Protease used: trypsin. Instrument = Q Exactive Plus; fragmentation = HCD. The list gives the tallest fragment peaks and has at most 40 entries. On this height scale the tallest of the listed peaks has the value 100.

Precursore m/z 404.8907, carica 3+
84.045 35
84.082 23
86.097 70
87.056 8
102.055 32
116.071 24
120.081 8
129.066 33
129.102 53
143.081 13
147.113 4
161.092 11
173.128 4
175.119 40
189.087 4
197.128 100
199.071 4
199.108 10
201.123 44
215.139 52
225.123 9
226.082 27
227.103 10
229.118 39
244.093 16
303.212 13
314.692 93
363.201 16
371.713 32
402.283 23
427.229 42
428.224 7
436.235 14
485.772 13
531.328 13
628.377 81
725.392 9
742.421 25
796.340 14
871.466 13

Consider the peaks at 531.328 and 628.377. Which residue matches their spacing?
With a residue mass of 97.053, proline (P) matches the gap of 97.049.

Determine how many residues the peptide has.
Number of residues: 10.

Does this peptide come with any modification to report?
No modifications to list.

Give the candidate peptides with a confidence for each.
EIVENPEVKR
Reliability: secure, 99%

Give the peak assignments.
314.692	y5 2+
628.377	y5
86.097	imm(L/I)
215.139	a2
201.123	int(VE-CO)
427.229	y7-H2O 2+
175.119	y1
229.118	int(VE)
84.045	imm(E-H2O)
102.055	a1
371.713	y6 2+
226.082	int(EN-H2O)
742.421	y6
84.082	imm(K-NH3)
402.283	y3
363.201	y6-NH3 2+
244.093	int(EN)
436.235	y7 2+
485.772	y8 2+
531.328	y4
303.212	y2
871.466	y7
227.103	int(PE)
199.108	int(PE-CO)
225.123	b2-H2O
725.392	y6-NH3
87.056	imm(N)

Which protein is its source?
Lipopolysaccharide export system ATP-binding protein LptB (CCNA_03714, A0A0H3CCX7), residues 229 to 238.

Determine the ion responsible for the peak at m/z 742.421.
For m/z 742.421, the assignment is y6: the last 6 residues (NPEVKR), charge 1+.

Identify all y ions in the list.
y1, y2, y3, y4, y5, y6, y7 and y8.

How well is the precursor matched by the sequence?
The expected m/z is 404.8909, making the error -0.6 ppm.